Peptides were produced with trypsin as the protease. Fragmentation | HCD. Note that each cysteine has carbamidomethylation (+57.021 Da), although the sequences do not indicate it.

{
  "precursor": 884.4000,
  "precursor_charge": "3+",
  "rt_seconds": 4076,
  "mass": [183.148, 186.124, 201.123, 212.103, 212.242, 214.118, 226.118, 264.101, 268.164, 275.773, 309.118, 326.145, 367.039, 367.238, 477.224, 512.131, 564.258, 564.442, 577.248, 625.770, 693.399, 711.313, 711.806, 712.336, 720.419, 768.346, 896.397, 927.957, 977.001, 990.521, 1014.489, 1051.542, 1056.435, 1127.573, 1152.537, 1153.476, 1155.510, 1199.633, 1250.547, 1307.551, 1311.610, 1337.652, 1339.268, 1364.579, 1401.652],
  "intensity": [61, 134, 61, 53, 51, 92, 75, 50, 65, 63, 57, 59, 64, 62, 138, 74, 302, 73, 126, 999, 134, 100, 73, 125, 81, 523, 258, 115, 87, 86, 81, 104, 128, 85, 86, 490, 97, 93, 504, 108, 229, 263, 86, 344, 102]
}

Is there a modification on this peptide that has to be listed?
Yes. The peptide carries the following: oxidation on M9.

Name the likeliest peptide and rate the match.
LPQKGDVEM[Oxidation]LCGGPPCQGFSGMNR
Confidence: 99%

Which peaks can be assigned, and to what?
  183.148 a2
  186.124 int. KG
  212.103 int. GGP
  226.118 int. PQ
  477.224 y4
  564.258 y5
  577.248 y10(2+)
  625.770 y11(2+)
  711.313 y6
  768.346 y7
  896.397 y8
  1014.489 b9
  1056.435 y9
  1127.573 b10
  1153.476 y10
  1250.547 y11
  1307.551 y12
  1337.652 b13-CH4SO
  1364.579 y13
  1401.652 b13

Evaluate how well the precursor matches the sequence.
Taking 884.3993 as the calculated m/z, the error equals +0.8 ppm.